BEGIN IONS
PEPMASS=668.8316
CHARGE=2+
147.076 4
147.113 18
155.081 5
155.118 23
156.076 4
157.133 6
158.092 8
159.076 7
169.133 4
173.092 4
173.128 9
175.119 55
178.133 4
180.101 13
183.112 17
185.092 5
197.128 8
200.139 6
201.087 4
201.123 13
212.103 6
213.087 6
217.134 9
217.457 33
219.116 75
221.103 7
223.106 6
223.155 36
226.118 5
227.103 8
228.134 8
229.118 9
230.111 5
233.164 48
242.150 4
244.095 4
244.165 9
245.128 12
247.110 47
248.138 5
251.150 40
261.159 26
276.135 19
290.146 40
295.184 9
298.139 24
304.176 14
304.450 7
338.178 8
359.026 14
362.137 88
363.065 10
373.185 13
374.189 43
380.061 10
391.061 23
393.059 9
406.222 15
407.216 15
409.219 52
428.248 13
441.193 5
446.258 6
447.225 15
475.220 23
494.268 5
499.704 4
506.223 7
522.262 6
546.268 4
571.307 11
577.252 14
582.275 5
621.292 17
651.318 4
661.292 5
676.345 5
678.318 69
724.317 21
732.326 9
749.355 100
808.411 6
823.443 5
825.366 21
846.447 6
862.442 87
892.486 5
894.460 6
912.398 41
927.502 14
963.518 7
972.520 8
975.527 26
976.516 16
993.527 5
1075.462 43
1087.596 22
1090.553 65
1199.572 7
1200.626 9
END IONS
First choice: M(ox)VDILAGPDAYR
Conf.: firm, 99%
Modified residues: oxidation on M1
Calculated monoisotopic mass: 1335.6493 Da
Matched intensity: 47%
Cleavages seen: 9 of 11
Observed mass: 1335.649 Da
Stretches of unproven order: M1-V2, P8-D9
Ion assignments: 155.081 [int. GP], 158.092 [y1-NH3], 175.119 [y1], 183.112 [b2-CH4SO], 185.092 [int. PD-CO], 201.123 [int. DI-CO], 213.087 [int. PD], 219.116 [a2], 226.118 [int. AGP], 229.118 [int. DI], 242.150 [int. LAG], 247.110 [b2], 298.139 [b3-CH4SO], 338.178 [y2], 362.137 [b3], 409.219 [y3], 447.225 [a4], 475.220 [b4], 621.292 [y5], 661.292 [y6-NH3], 678.318 [y6], 732.326 [y7-NH3], 749.355 [y7], 862.442 [y8], 975.527 [y9], 1090.553 [y10]

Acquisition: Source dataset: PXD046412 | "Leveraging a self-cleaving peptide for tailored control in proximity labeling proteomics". This one is from Homo sapiens. Conditions of this sample: material: cells; extract: streptavidin pull-down of biotinylated proteins. Cleavage enzyme: trypsin. Spectra were acquired on Q Exactive HF. Note that fragments of known charge are reported as if singly charged.